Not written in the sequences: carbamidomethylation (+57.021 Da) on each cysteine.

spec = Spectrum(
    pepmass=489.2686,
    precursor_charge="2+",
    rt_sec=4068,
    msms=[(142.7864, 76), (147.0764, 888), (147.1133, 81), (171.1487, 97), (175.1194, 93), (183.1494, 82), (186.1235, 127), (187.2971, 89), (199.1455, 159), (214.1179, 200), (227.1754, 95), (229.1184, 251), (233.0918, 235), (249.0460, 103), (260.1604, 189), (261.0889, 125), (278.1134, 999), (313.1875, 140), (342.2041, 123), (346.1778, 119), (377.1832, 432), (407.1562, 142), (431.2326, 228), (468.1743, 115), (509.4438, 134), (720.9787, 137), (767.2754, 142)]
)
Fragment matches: 147.0764 is y1, 171.1487 is int. VV-CO, 186.1235 is int. NV-CO, 199.1455 is int. VV, 214.1179 is int. NV, 227.1754 is int. IL, 229.1184 is int. VE, 260.1604 is y2, 261.0889 is b2-NH3, 278.1134 is b2, 313.1875 is int. NVV, 342.2041 is int. VEI, 377.1832 is b3
Peptide: YNVVEILQ
Certainty: highly likely, 95%
Theoretical neutral mass: 976.5229 Da | Explained intensity: 68% | Bond coverage: 4 of 7 | Species: Madurella mycetomatis | Precursor neutral mass: 976.523 Da | Cleavage: one end was not made by the enzyme | Order not shown by the fragments: Y1-N2, V4-I6

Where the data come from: The sample was obtained from Madurella mycetomatis. Experimental condition: strain: MM55; material: mycelia; treatment: iron limitation; time: 7 days; medium: iron-deplete yeast nitrogen base with glucose and glutamine, pH 6.5; extract: SDS lysate, FASP tryptic digest. Proteolysis was carried out with trypsin. MS/MS on Q Exactive, fragmentation by HCD.